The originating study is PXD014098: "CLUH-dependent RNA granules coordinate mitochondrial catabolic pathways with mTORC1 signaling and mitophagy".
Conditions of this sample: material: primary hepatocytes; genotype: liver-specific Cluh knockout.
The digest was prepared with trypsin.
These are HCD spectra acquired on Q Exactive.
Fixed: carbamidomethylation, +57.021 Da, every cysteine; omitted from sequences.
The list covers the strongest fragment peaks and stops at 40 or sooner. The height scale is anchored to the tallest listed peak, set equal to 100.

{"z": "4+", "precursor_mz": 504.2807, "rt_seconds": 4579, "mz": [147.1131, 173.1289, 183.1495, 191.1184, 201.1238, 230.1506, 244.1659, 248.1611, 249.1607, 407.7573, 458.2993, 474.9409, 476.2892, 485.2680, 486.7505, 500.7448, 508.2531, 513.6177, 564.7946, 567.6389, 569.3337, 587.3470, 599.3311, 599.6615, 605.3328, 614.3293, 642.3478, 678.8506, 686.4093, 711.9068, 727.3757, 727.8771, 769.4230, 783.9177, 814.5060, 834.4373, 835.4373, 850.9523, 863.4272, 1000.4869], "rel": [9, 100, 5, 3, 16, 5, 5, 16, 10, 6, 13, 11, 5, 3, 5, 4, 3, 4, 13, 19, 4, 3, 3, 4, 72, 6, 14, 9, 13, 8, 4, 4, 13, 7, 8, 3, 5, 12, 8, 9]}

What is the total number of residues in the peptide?
Residues: 17.

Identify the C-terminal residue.
Residue: lysine (K).

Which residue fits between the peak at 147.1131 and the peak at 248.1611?
Taking the difference yields 101.0480, in agreement with threonine (T), residue mass 101.0477.

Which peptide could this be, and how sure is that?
{"SILYDERSVHKVEPITK": "99%"}

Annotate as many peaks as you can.
y1 +K 147.1131
y2 +T 248.1611
y4 +PI 458.2993
y5 +E 587.3470
y6 +V 686.4093
y7 +K 814.5060
y7²⁺ 407.7573
y8²⁺ +H 476.2892
y10²⁺ +SV 569.3337
y12²⁺ +ER 711.9068
y12³⁺ 474.9409
y13²⁺ +D 769.4230
y14²⁺ +Y 850.9523
y14³⁺ 567.6389
y15³⁺ +L 605.3328
b2 +SI 201.1238
y2-H2O 230.1506
a2 173.1289

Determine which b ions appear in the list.
b2.

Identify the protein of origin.
Proteasome subunit alpha type-2 (Psma2, P49722), residues 54 to 70.